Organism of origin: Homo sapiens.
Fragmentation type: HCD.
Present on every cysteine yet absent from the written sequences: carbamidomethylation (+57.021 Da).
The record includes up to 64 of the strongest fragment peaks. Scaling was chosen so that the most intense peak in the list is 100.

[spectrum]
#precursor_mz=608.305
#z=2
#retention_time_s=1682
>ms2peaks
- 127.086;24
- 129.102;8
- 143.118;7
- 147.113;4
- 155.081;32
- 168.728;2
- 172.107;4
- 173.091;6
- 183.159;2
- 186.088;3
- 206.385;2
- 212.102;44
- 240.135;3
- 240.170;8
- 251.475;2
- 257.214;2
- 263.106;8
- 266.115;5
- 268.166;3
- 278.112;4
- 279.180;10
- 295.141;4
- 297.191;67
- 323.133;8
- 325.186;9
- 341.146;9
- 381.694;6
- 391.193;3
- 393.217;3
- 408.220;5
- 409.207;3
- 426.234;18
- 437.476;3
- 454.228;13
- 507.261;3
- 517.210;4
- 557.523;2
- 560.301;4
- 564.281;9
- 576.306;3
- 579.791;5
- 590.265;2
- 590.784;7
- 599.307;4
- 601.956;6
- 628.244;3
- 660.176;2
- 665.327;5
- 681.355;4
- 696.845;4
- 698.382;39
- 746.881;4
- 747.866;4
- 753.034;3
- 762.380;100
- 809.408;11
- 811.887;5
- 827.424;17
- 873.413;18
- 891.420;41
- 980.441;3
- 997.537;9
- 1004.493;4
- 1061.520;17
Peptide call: GPGIEPTGNM(ox)VK
Confidence: 0.99
Mods: oxidation on M10; Calculated monoisotopic mass: 1214.5965 Da; Matched intensity: 74%; Cleavages seen: 10 of 11; Protein: Filamin-A (FLNA, P21333); Position in protein: 288-299; Protein's organism: Homo sapiens; Measured neutral mass: 1214.595 Da
Fragment matches:
mz,ion
147.113,y1 +K
393.217,y3 +M(ox)V
507.261,y4 +N
564.281,y5 +G
665.327,y6 +T
762.380,y7 +P
381.694,y7++
891.420,y8 +E
1004.493,y9 +I
1061.520,y10 +G
579.791,y11++ +P
155.081,b2 +GP
212.102,b3 +G
325.186,b4 +I
454.228,b5 +E
129.102,y1-H2O
698.382,y7-CH4SO
827.424,y8-CH4SO
873.413,y8-H2O
127.086,a2
297.191,a4
426.234,a5
576.306,precursor-CH4SO++
599.307,precursor-H2O++
268.166,int. PGI
517.210,int. PTGNM(ox)